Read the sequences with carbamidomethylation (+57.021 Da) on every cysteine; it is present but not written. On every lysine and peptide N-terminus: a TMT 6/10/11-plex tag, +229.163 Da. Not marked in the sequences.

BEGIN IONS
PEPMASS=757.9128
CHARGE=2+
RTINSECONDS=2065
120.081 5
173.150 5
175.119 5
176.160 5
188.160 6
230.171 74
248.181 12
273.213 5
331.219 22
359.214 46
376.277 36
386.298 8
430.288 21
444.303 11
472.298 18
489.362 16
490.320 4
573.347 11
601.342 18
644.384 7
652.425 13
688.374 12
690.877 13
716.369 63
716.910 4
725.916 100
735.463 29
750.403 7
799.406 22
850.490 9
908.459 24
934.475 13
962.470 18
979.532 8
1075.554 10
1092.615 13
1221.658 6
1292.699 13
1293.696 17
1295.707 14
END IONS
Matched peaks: y1+ +K (376.277); y2+ +L (489.362); y3+ +Y (652.425); b1+ +E (359.214); b2+ +L (472.298); b3+ +E (601.342); b4+ +D (716.369); y4-CH4SO+ (735.463); y5-CH4SO+ (850.490); y6-CH4SO+ (979.532); y7-CH4SO+ (1092.615); b5-CH4SO+ (799.406); b6-CH4SO+ (962.470); b7-CH4SO+ (1075.554); a1+ (331.219); a2+ (444.303); a3+ (573.347); a4+ (688.374); precursor-CH4SO++ (725.916); whole tag (230.171)
Proposed peptide: ELEDM[Oxidation]YLK (confident, 99%)
Mods: oxidation on M5; Formula: C62[13C]8H113N11[15N]2O21S; Precursor mass error: +0.4 ppm; Backbone bonds with an ion: 7 of 7; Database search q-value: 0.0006; Protein match: Switching B-cell complex subunit SWAP70 (Swap70, D3ZRE7); Location: 457-464; Observed mass: 1513.811 Da; Order taken from the database: none

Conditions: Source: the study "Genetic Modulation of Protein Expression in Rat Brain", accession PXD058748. Origin (species): Rattus norvegicus. Conditions of this sample: material: whole brain. Protein cleavage by trypsin. Instrument used: Orbitrap Fusion. Fragmentation used: HCD.